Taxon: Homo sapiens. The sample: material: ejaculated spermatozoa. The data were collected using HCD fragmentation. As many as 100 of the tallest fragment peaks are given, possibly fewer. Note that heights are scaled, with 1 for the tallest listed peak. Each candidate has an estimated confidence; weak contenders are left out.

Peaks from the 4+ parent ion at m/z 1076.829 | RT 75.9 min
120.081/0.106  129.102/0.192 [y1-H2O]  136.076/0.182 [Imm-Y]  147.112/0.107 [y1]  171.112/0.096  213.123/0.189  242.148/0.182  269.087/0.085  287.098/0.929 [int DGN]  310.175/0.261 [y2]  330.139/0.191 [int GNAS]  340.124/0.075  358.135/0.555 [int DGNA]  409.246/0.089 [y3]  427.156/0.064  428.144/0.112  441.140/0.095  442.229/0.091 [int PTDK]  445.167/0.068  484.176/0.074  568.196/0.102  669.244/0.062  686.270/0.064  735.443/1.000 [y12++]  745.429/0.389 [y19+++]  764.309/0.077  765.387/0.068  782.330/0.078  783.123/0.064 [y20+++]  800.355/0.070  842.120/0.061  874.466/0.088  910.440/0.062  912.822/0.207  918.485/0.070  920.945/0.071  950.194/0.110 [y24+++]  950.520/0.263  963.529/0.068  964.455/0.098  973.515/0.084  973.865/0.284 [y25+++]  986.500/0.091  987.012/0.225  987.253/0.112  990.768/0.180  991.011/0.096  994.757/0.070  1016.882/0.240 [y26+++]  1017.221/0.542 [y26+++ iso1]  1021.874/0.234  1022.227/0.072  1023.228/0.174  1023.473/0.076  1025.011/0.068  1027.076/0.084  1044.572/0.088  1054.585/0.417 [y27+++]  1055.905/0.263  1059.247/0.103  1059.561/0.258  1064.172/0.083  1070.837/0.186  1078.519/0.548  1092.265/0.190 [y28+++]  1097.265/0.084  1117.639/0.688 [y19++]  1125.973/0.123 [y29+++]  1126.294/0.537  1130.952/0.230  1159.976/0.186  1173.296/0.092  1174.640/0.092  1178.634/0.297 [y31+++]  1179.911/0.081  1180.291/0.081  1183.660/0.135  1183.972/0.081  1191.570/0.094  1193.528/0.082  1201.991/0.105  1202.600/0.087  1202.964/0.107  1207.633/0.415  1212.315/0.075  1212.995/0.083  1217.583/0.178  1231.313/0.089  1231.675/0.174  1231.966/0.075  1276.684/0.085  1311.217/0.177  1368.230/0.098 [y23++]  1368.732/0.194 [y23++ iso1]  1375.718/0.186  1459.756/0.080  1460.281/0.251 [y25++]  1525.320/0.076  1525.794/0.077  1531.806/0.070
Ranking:
1. [+42.0106]-RKDGNASGTTLLEALDC[+57.0215]ILPPTRPTDKPLRLPLQDVYK | 90%
Mods: acetylation on the N-terminus and carbamidomethylation on C17 | Chemical formula: C189H315N53O59S | Calculated monoisotopic mass: 4303.2998 Da | Share of listed intensity explained: 44% | Observed mass: 4303.287 Da